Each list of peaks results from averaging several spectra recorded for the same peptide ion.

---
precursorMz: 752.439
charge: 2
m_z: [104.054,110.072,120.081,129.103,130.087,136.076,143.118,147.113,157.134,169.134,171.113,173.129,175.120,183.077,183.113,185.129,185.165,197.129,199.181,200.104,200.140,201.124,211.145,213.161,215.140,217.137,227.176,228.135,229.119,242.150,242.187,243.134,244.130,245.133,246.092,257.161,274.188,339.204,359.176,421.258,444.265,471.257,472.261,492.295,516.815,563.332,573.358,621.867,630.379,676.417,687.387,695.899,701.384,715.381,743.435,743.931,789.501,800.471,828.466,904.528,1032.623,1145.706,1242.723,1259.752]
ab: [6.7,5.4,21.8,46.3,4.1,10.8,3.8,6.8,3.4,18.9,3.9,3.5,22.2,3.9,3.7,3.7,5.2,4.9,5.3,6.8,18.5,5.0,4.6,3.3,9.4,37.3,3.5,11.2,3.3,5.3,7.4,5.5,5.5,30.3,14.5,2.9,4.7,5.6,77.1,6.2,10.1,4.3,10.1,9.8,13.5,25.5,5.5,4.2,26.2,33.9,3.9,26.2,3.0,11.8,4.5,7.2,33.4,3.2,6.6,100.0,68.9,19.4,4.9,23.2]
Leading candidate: IMNLKDIIAAFVR
Assignment confidence: very strong, 99%
Backbone bonds with an ion: 12 of 12 | Order not fixed by the main ion series: none
Interpreted peaks:
104.054 → imm(M)
120.081 → imm(F)
157.134 → IA-CO internal
175.120 → y1
185.129 → IA internal
199.181 → II-CO internal
200.140 → NL-CO internal
201.124 → DI-CO internal
217.137 → a2
227.176 → II internal
228.135 → NL internal
229.119 → DI internal
242.187 → LK internal
244.130 → KD internal
245.133 → b2
246.092 → MN internal
257.161 → y2-NH3
274.188 → y2
359.176 → b3
421.258 → y3
444.265 → a4
471.257 → NLKD internal
472.261 → b4
492.295 → y4
516.815 → y9++
563.332 → y5
573.358 → y10++
621.867 → y11-NH3++
630.379 → y11++
676.417 → y6
687.387 → y12-NH3++
695.899 → y12++
715.381 → b6
743.435 → precursor-H2O++
743.931 → precursor-NH3++
789.501 → y7
800.471 → a7
828.466 → b7
904.528 → y8
1032.623 → y9
1145.706 → y10
1242.723 → y11-NH3
1259.752 → y11

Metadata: The sample derives from Escherichia coli. Tandem mass spectra were obtained by HCD.